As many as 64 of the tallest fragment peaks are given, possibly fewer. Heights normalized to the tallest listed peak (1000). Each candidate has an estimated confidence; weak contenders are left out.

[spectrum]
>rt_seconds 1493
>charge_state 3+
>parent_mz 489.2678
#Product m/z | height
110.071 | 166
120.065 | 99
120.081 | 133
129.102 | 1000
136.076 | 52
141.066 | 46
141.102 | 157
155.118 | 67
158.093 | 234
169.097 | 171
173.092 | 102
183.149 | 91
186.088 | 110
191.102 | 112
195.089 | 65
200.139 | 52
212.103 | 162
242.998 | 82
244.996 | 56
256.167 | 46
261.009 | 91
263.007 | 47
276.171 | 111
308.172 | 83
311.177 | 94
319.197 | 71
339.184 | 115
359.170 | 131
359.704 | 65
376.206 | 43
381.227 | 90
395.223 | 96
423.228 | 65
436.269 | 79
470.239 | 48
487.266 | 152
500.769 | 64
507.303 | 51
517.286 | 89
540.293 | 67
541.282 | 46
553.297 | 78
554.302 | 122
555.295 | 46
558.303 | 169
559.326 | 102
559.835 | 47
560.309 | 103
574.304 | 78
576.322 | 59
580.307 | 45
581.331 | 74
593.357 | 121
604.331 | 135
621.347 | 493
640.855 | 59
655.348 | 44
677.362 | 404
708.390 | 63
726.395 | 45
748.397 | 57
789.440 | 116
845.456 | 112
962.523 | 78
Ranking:
* NAKIGHPAPNFKAT, 0.99
Elemental formula: C66H104N20O18
Monoisotopic mass: 1464.7837 Da
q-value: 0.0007
Protein: Peroxiredoxin-1 (PRDX1, Q06830)
Protein positions: 5-18
Precursor neutral mass: 1464.782 Da
Residues whose order the peaks leave open: N1-A2, K3-H6
Matched peaks: H immonium at 110.071, y1 at 120.065, F immonium at 120.081, int(PA-CO) at 141.102, a2 at 158.093, int(PA) at 169.097, y2-H2O at 173.092, b2 at 186.088, y2 at 191.102, int(GH) at 195.089, int(AK) at 200.139, int(PN) at 212.103, int(FK) at 276.171, int(IGH) at 308.172, b6^2+ at 311.177, y3 at 319.197, y6^2+ at 339.184, int(PNF) at 359.170, b7^2+ at 359.704, b8^2+ at 395.223, y8^2+ at 423.228, int(KIGH) at 436.269, int(PNFK) at 487.266, b10^2+ at 500.769, int(PNFKA) at 558.303, b11^2+ at 574.304, y5 at 580.307, b6 at 621.347, y12^2+ at 640.855, y6 at 677.362, y7 at 748.397, b8 at 789.440, y8 at 845.456

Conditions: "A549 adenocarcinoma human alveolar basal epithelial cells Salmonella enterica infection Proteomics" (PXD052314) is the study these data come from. Species in the dataset: Escherichia coli and Homo sapiens. The study asks whether proteasome-derived peptides act as antimicrobial defense peptides and how proteasome composition changes during bacterial infection. A549 lung epithelial cells were infected with Salmonella enterica for 1 or 4 hours in triplicate and analysed by whole-cell shotgun proteomics, peptidomics of proteasome-derived peptides (MAPP) and proteasome pull-down proteomics. Conditions of this sample: strain: A549; material: cells. No protease digestion was performed before the peptides were measured. Spectra were acquired by HCD fragmentation; the instrument was Orbitrap Exploris 480.